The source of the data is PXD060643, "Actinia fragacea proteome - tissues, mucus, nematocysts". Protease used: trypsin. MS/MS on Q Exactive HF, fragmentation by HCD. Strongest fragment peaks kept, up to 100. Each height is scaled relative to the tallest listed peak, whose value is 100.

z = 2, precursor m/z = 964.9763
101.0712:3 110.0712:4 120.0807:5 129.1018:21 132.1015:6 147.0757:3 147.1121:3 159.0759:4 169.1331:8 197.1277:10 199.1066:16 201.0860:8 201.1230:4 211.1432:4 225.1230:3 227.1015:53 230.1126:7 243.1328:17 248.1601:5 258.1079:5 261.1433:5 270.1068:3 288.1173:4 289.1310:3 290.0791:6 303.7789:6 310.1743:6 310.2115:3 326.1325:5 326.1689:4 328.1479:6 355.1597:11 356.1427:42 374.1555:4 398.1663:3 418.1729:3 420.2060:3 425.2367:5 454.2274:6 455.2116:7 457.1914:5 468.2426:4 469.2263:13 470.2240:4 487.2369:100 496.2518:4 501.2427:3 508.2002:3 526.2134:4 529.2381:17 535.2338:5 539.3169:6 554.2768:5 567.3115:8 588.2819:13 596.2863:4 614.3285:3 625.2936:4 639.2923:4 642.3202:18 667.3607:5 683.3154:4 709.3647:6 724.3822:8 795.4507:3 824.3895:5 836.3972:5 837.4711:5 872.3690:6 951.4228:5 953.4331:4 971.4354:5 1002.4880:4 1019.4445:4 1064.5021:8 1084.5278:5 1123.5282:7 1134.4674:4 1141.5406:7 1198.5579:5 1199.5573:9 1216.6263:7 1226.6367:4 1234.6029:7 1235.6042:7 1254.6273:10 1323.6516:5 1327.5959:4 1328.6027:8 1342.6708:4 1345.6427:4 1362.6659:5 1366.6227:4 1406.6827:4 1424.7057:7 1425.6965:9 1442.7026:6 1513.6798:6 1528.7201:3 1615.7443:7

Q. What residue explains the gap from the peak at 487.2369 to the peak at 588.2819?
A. The gap is 101.0450, which matches threonine (T), residue mass 101.0477.

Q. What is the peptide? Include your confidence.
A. EC[+57.0215]KPVIDELGISTPEEL (very high)

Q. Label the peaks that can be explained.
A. {"y1": 132.10, "y2-H2O": 243.13, "y2": 261.14, "b2": 290.08, "int PVI": 310.21, "int TPE": 328.15, "int PEE": 356.14, "b3": 418.17, "int PVID": 425.24, "int TPEE": 457.19, "y4-H2O": 469.23, "y4": 487.24, "int PVIDE": 554.28, "y5": 588.28, "b5-H2O": 596.29, "int PVIDEL": 667.36, "b6-H2O": 709.36, "b7-H2O": 824.39, "b8-H2O": 953.43, "b8": 971.44, "b9": 1084.53, "b10-H2O": 1123.53, "b10": 1141.54, "a11": 1226.64, "b11": 1254.63, "b12-H2O": 1323.65, "b13-H2O": 1424.71, "b13-NH3": 1425.70, "b13": 1442.70}

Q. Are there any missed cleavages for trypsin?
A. None present.

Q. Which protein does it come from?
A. Cytochrome c oxidase subunit 5A, mitochondrial (LOC116286447, A0A6P8GZ86, Actinia tenebrosa), residues 116 to 132.

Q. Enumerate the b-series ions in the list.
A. b2, b3, b8, b9, b10, b11 and b13.

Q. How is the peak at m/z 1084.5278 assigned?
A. The ion observed at m/z 1084.5278 is b9. It represents the first 9 residues (ECKPVIDEL), charge 1+.